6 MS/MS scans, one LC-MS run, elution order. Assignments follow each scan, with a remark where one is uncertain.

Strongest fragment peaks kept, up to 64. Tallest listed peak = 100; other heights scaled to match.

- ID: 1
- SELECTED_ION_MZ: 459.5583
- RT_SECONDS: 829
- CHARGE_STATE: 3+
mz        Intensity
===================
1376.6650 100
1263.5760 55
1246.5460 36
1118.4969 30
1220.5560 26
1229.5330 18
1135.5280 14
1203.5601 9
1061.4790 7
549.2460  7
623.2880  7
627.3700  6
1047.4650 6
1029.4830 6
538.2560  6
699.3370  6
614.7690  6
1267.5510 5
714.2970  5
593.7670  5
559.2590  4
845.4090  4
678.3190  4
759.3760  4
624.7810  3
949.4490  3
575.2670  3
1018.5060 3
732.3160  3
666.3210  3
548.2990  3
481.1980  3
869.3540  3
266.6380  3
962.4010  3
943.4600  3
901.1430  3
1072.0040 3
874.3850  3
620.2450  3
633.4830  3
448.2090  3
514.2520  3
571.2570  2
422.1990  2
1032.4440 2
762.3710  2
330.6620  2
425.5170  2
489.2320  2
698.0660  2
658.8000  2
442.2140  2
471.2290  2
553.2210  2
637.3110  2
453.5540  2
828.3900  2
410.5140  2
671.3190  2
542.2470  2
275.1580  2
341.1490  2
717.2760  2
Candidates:
1. LQGERDEW[Dioxidation]RR 0.85
2. something else 0.15
Precursor error: -4.5 ppm
Intensity explained: 58%
Backbone bonds with an ion: 5 of 9
Ion assignments:
* 1376.6650 = prec
* 1263.5760 = y9
* 1246.5460 = y9-17
* 1118.4969 = y8-17
* 1135.5280 = y8
* 1061.4790 = y7-17
* 623.2880 = y9-18^2+
* 699.3370 = b6
* 559.2590 = y8-18^2+
* 678.3190 = y4
* 949.4490 = y6
* 266.6380 = y3-17^2+
* 330.6620 = y4-18^2+
* 471.2290 = QGER internal
* 453.5540 = prec-18^3+
* 828.3900 = b7

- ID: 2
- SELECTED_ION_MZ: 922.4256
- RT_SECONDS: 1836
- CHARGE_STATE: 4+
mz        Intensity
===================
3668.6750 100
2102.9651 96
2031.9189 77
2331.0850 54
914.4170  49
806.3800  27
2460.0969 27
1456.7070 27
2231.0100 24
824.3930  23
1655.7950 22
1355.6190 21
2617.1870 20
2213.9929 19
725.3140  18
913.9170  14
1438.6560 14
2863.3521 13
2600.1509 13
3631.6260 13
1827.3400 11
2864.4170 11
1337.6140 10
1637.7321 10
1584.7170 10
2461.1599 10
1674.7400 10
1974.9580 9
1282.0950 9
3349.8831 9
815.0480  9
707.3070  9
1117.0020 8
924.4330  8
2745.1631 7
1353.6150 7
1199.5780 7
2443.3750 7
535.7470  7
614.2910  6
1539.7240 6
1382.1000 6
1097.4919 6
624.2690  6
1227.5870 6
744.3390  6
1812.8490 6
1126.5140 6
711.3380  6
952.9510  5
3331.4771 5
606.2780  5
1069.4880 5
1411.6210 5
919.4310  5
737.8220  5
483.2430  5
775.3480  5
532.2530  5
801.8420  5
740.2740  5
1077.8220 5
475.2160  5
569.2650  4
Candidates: unassigned

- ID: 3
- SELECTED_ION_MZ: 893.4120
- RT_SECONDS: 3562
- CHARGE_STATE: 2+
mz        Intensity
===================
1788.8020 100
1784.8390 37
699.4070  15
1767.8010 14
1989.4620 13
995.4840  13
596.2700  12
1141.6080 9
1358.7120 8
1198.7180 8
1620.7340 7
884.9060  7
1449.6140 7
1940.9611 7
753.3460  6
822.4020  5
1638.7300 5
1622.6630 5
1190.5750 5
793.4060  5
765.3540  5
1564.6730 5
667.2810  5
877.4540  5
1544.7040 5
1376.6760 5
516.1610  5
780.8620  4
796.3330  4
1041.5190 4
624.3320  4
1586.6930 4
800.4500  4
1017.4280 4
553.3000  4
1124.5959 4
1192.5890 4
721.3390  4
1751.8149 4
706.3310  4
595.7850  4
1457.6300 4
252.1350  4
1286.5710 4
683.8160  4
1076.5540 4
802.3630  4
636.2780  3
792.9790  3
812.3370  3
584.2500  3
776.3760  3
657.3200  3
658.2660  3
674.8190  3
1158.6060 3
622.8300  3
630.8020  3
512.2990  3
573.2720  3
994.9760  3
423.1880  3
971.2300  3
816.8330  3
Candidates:
1. LQSELKTM[Oxidation]QDSVEDF 0.85
2. something else 0.15
Precursor error: -2.5 ppm
Intensity explained: 15%
Backbone bonds with an ion: 7 of 14
Ion assignments:
* 699.4070 = b6
* 1620.7340 = b14
* 884.9060 = prec-17^2+
* 1190.5750 = b10
* 1544.7040 = y13
* 1376.6760 = b12
* 800.4500 = b7
* 553.3000 = b5-18
* 595.7850 = b10^2+
* 1457.6300 = y12
* 802.3630 = b14-17^2+
* 630.8020 = b11-17^2+

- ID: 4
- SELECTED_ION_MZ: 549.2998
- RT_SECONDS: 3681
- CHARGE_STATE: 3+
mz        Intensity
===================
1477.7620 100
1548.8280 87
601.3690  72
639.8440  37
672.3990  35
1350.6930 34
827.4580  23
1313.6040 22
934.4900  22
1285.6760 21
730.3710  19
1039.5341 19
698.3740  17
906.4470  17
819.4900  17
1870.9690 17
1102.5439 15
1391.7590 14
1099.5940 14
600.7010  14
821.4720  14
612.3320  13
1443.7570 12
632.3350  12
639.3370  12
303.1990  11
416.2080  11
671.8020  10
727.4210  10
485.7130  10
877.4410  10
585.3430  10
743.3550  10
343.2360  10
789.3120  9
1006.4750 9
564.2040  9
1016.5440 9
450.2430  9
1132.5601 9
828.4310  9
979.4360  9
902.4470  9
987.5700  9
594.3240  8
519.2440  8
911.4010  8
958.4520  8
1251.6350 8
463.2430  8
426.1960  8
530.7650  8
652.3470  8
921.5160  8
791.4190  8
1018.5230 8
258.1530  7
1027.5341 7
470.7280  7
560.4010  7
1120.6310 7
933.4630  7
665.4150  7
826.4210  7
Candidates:
1. PASLGTGKDFAGIQVGK 0.85
2. something else 0.15
Precursor error: -3.6 ppm
Intensity explained: 25%
Backbone bonds with an ion: 7 of 16
Ion assignments:
* 1548.8280 = y16
* 601.3690 = y6
* 672.3990 = y7
* 934.4900 = y9
* 1102.5439 = b12
* 639.3370 = y13^2+
* 303.1990 = y3

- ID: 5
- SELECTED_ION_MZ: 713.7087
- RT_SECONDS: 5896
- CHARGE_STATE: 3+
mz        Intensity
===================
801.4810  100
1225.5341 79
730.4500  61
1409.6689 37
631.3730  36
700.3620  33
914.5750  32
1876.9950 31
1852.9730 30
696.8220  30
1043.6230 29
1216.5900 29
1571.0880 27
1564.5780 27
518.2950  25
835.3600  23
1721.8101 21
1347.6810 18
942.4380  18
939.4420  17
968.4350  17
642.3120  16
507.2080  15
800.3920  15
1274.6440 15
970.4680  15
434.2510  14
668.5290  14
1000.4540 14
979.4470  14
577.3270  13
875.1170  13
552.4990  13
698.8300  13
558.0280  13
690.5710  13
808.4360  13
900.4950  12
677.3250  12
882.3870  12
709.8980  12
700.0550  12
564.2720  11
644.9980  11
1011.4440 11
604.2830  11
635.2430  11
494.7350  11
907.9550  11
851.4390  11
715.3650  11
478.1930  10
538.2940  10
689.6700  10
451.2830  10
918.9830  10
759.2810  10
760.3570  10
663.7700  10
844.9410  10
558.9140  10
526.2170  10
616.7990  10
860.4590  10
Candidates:
1. YVN[Deamidated]KDM[Oxidation]SIQELAVLVSGQK 0.65
2. YVNKDM[Oxidation]SIQELAVLVSGQK at M+1 0.10
3. something else 0.25
Ion assignments for the first candidate:
* 801.4810 = y8
* 1225.5341 = b10
* 730.4500 = y7
* 1409.6689 = b12
* 631.3730 = y6
* 914.5750 = y9
* 1876.9950 = y17
* 696.8220 = b12-17^2+
* 1043.6230 = y10
* 518.2950 = y5
* 968.4350 = b8
* 577.3270 = y11-18^2+
* 808.4360 = y15-18^2+

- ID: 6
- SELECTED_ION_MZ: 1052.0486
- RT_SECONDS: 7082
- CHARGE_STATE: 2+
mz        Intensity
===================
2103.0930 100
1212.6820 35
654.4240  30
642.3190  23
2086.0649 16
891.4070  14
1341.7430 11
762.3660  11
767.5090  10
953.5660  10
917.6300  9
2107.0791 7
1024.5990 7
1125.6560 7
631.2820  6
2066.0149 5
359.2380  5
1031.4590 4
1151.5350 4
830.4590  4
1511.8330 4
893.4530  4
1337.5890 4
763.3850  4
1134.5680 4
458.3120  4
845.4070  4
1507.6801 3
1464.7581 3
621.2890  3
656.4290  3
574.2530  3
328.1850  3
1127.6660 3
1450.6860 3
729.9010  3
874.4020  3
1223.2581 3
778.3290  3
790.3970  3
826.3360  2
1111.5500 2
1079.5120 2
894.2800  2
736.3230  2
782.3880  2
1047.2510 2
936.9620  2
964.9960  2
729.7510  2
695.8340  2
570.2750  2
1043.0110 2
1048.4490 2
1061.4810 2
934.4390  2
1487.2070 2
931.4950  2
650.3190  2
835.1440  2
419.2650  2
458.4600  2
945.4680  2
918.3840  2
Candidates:
1. ELSDFGLESTAGEIPVVAIR 0.99
Precursor error: -3.3 ppm
Intensity explained: 60%
Backbone bonds with an ion: 10 of 19
Ion assignments:
* 2103.0930 = prec
* 1212.6820 = y12
* 654.4240 = y6
* 891.4070 = b8
* 1341.7430 = y13
* 762.3660 = b7
* 767.5090 = y7
* 953.5660 = y9
* 1024.5990 = y10
* 1125.6560 = y11
* 631.2820 = b6-18
* 359.2380 = y3
* 1511.8330 = y15
* 458.3120 = y4
* 574.2530 = b5-18
* 1061.4810 = b10-18

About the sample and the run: The specimen is from Homo sapiens. The study examines protein persulfidation and total proteome changes in esophageal epithelium across healthy squamous, reflux-exposed (GERD) and metaplastic (Barrett's esophagus) tissue from patients. Experimental models altering hydrogen sulfide levels are also used. The sample: material: esophageal biopsy. Digestion was done with trypsin. Mass spectrometer: timsTOF Pro 2.